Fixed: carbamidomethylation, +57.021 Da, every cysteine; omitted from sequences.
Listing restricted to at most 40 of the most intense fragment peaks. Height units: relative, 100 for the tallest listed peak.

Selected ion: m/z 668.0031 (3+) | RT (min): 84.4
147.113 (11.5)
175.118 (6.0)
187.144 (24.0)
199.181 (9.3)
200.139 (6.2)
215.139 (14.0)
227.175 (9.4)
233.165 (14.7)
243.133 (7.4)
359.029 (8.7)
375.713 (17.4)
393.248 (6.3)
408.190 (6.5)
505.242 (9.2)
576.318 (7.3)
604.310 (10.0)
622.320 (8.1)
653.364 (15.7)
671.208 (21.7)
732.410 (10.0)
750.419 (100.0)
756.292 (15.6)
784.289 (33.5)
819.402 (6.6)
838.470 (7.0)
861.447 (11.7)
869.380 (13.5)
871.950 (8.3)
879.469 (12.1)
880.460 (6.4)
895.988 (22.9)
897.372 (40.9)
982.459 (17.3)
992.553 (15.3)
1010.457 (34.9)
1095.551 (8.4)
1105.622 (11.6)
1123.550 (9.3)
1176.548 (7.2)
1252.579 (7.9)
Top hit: DSCSAQILILEPPYFVK and a sodium ion in place of a proton (+21.982 Da), position not fixed by the fragments
Est. probability: 90%
Protein: Titin (Ttn, A2ASS6)
Residues: 8837-8853
Matched peaks: y1 at 147.113; int IL-CO at 199.181; int LE-CO at 215.139; int IL at 227.175; int LE at 243.133; y6^2 at 375.713; y3 at 393.248; int PYF at 408.190; int PPYF at 505.242; int PPYFV at 604.310; y5 at 653.364; b6 at 671.208; y6 at 750.419; a7 at 756.292; b7 at 784.289; y7-H2O at 861.447; a8 at 869.380; y7 at 879.469; b8 at 897.372; a9 at 982.459; y8 at 992.553; b9 at 1010.457; a10 at 1095.551; y9 at 1105.622; b10 at 1123.550; b11 at 1252.579

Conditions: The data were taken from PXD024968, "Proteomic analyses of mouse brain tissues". The sample is from Mus musculus. Peptides were produced with trypsin as the protease. Instrument: Q Exactive HF, HCD.